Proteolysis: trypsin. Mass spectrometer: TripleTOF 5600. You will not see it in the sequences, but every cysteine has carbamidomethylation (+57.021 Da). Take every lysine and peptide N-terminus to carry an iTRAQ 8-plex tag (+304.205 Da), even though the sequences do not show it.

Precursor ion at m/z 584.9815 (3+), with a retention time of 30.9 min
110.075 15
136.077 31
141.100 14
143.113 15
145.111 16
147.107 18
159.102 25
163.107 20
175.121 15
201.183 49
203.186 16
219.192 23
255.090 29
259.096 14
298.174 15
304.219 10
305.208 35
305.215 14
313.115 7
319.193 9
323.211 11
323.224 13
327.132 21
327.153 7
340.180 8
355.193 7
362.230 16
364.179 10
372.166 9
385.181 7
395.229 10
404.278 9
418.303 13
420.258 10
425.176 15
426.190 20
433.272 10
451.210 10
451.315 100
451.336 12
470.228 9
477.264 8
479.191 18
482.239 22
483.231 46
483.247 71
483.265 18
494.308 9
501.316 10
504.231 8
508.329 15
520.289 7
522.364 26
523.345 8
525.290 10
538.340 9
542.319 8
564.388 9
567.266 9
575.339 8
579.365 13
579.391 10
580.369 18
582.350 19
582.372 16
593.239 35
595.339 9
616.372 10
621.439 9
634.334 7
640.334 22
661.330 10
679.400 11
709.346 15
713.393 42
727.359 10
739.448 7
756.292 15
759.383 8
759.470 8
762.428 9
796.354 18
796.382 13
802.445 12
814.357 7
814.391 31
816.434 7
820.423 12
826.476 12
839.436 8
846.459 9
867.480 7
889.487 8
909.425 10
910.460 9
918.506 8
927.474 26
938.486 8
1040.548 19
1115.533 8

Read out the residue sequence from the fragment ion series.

Precursor record: m/z 584.9815 | charge 3+ | neutral mass 1751.923 Da.

y series, reading in from the C-terminus, initial value water plus a proton (19.018):
y1 451.315: +432.297 = K(+304.21)
y2 582.350: +131.035 = M
y3 713.393: +131.043 = M
y4 826.476: +113.083 = L/I
End of the y ladder to MH+: 926.45 = an unassigned stretch

b ions, from the N-terminus, starting at a proton (1.007):
b1 362.230: +361.223 = G with the terminal +304.21
b2 525.290: +163.060 = Y
b3 640.334: +115.044 = D
b4 727.359: +87.025 = S
b5 814.391: +87.032 = S
b6 927.474: +113.083 = L/I
b7 1040.548: +113.074 = L/I
Last b ion to whole peptide (MH+, less water): 694.37 = an unassigned stretch

Peptide matched to the spectrum: GYDSSLLMMK, computed mass 1751.941 Da. The mass differences alone cannot distinguish L from I.

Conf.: firm, 99%
Explained peaks: y1 451.315; y2 582.350; y3 713.393; y4 826.476; b1 362.230; b2 525.290; b3 640.334; b4 727.359; b5 814.391; b6 927.474; b7 1040.548; b4-18 709.346; b5-18 796.382; imm. Y 136.077; whole tag 305.208